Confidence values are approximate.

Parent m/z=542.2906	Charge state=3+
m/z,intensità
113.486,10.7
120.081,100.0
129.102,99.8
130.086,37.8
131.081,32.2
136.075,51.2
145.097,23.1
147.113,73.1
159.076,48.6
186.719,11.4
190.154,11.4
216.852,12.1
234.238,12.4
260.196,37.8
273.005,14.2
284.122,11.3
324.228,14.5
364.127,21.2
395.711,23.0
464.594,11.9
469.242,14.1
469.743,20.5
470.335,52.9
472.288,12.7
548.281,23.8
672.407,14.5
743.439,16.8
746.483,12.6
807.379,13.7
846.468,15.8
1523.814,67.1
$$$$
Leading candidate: TGADNYEKYLPLLK
Assignment confidence: 0.90
Modifications: none
Elemental formula: C75H117N17O23
Explained intensity: 57%
Cleavages seen: 6 of 13
Order taken from the database: A3-K8, Y9-L10, P11-L12
Fragment assignments: [(129.102, "y1-H2O"), (130.086, "y1-NH3"), (131.081, "a2"), (136.075, "imm. Y"), (147.113, "y1"), (159.076, "b2"), (260.196, "y2"), (324.228, "internal-LPL"), (470.335, "y4"), (746.483, "y6"), (1523.814, "y13")]

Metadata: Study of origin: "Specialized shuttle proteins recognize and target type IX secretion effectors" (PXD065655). The sample originates from Flavobacterium johnsoniae. Conditions of this sample: strain: CJ1827 (streptomycin-resistant derivative of ATCC 17061); material: cell lysate; medium: Casitone Yeast Extract (CYE); extract: anti-GFP co-immunoprecipitation after DSSO cross-linking. The digesting enzyme was trypsin. MS instrument: Q Exactive Plus. Peaks come from MaxQuant's processed lists, in which most multiply charged fragments are given as 1+.